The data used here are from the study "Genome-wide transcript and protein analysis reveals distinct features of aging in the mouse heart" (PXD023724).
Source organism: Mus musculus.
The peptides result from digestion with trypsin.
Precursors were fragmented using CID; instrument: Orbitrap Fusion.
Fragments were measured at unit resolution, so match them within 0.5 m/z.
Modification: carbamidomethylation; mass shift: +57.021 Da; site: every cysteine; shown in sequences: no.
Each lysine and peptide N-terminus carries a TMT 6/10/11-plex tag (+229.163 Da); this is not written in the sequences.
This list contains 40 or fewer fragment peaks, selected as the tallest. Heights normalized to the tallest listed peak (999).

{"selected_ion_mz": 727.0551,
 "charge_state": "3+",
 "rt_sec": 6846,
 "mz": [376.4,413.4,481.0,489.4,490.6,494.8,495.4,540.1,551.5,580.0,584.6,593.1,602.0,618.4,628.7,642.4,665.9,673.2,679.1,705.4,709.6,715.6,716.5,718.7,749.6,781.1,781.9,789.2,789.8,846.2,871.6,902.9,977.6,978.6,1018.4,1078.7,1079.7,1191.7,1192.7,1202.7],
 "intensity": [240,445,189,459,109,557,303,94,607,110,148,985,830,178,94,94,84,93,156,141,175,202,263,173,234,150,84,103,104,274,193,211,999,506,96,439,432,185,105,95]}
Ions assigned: 376.4: y1+; 489.4: y2+; 618.4: y3+; 749.6: y4+; 977.6: y6+; 1078.7: y7+; 540.1: y7++; 1191.7: y8+; 413.4: b5++; 494.8: b6++; 551.5: b7++; 1202.7: b8+; 602.0: b8++; 846.2: b12++; 902.9: b13++; 593.1: b8-H2O++; 490.6: y2+ isotope; 978.6: y6+ isotope; 1192.7: y8+ isotope
Top candidate: ICANHYITPMMELK
Estimated confidence: near certain
PTMs: only the fixed ones; Formula: C91[13C]8H161N21[15N]2O25S3; Calculated monoisotopic mass: 2178.1405 Da; Error: +1.4 ppm; Share of listed intensity explained: 69%; Bonds covered: 8 of 13; From protein: Ran-specific GTPase-activating protein (Ranbp1, P34022); Protein's organism: Mus musculus; Precursor neutral mass: 2178.143 Da; Residues whose order the peaks leave open: I1-H5, P9-M10